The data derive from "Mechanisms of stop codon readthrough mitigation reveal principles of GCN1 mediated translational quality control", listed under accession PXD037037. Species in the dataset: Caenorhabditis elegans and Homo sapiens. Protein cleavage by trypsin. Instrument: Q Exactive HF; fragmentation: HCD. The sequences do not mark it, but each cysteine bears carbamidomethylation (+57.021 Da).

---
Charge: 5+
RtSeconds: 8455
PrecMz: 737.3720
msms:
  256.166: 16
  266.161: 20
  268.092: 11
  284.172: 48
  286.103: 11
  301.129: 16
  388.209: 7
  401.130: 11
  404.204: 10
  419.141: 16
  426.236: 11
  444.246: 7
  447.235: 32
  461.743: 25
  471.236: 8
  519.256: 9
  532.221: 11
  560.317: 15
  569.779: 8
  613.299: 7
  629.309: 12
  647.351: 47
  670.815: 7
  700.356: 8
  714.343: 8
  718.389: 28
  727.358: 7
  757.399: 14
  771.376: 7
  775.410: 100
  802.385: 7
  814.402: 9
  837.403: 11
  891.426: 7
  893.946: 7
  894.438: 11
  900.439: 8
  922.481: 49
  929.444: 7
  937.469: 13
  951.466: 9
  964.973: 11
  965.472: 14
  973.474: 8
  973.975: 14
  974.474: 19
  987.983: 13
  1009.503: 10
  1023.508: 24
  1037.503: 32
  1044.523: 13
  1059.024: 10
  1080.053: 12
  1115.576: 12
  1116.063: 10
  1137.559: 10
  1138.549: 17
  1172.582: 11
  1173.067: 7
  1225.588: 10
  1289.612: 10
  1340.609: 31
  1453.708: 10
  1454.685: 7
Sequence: LAATSLAFGHSTPQYTLHSFVIN[Deamidated]STDFGASLYHK
ID confidence: 90%
Close rivals: none close
Modifications: deamidation on N23
Elemental formula: C169H248N42O51
Calculated monoisotopic mass: 3681.8104 Da
Precursor mass error: +3.6 ppm
Intensity explained: 62%
Backbone bonds with an ion: 15 of 33
Taxon: Caenorhabditis elegans
Neutral mass: 3681.824 Da
Stretches of unproven order: L1-A3, T4-S5, L6-H18, S19-V21, H33-K34
Matched peaks:
  256.166 b3+
  266.161 y2-H2O+
  284.172 y2+
  301.129 internal YH
  388.209 y7++
  419.141 internal N[Deamidated]STD
  426.236 b5-H2O+
  444.246 b5+
  447.235 y3+
  461.743 y8++
  471.236 internal HSFV
  519.256 y9++
  560.317 y4+
  569.779 y10++
  613.299 y11++
  647.351 y5+
  670.815 y12++
  718.389 y6+
  727.358 y13++
  757.399 y7-H2O+
  775.410 y7+
  893.946 y16++
  922.481 y8+
  1037.503 y9+
  1115.576 b21++
  1138.549 y10+
  1225.588 y11+
  1340.609 y12+
  1453.708 y13+